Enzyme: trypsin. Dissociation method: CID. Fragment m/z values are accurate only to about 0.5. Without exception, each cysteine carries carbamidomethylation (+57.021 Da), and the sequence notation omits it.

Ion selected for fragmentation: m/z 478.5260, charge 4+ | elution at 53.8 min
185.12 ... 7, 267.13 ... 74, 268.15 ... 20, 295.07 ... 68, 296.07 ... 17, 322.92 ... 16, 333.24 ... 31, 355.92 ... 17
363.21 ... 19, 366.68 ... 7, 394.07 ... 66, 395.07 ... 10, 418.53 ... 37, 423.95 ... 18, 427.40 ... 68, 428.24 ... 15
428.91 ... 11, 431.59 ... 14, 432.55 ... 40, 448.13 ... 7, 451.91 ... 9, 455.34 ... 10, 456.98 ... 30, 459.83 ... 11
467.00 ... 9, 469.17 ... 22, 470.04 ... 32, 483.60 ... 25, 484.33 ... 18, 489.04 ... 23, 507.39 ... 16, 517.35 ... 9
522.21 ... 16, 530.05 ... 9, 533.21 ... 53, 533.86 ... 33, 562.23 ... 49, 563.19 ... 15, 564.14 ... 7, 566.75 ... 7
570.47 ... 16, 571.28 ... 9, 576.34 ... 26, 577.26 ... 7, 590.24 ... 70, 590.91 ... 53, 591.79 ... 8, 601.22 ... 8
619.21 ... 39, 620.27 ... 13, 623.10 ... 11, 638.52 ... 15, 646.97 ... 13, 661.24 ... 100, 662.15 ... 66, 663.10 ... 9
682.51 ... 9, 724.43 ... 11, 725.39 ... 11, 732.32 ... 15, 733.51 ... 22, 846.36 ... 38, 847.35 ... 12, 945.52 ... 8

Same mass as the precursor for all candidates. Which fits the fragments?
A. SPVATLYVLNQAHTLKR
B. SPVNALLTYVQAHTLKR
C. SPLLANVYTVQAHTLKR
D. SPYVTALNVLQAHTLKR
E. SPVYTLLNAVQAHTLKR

D.

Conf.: 99%
Ions assigned: 185.12: b2, 363.21: y6 2+, 366.68: b7 2+, 394.07: y10 3+, 423.95: b8 2+, 427.40: y7 2+, 517.35: y4, 522.21: y14 3+, 530.05: b10 2+, 533.21: y9 2+, 590.24: y10 2+, 601.22: b6-H2O, 619.21: b6, 620.27: b6 M+1, 646.97: y11 2+, 682.51: y12 2+, 732.32: b7, 846.36: b8, 847.35: b8 M+1, 945.52: b9